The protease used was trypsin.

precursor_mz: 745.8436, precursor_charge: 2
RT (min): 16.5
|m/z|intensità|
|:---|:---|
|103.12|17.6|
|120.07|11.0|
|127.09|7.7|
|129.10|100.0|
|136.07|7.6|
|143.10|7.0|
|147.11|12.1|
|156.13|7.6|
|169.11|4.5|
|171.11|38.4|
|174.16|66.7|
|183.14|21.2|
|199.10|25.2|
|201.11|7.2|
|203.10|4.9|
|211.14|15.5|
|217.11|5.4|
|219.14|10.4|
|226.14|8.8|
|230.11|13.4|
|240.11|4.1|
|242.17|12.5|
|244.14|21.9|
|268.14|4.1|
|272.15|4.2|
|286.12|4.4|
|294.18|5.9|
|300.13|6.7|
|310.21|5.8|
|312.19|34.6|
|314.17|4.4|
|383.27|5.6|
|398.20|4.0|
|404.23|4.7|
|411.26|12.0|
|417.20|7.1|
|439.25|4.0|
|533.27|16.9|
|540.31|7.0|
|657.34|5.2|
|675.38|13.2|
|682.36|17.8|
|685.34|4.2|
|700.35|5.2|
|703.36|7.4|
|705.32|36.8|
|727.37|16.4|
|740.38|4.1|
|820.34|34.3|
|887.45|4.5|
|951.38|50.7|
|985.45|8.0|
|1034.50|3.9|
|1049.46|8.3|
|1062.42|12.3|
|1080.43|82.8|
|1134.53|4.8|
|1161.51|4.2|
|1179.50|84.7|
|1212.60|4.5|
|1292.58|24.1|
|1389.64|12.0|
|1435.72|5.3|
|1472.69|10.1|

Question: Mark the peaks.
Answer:
404.23 → y3+ +QTR
533.27 → y4+ +E
705.32 → y6+ +GD
820.34 → y7+ +D
951.38 → y8+ +M
1080.43 → y9+ +E
1179.50 → y10+ +V
1292.58 → y11+ +I
1389.64 → y12+ +P
199.10 → b2+ +TP
312.19 → b3+ +I
411.26 → b4+ +V
540.31 → b5+ +E
1062.42 → y9-H2O+
294.18 → b3-H2O+
383.27 → a4+
230.11 → QT internal
310.21 → PIV internal
439.25 → PIVE internal

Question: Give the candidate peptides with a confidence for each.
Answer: TPIVEMDGDEQTR (0.99)

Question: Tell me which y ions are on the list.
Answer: y3, y4, y6, y7, y8, y9, y10, y11 and y12.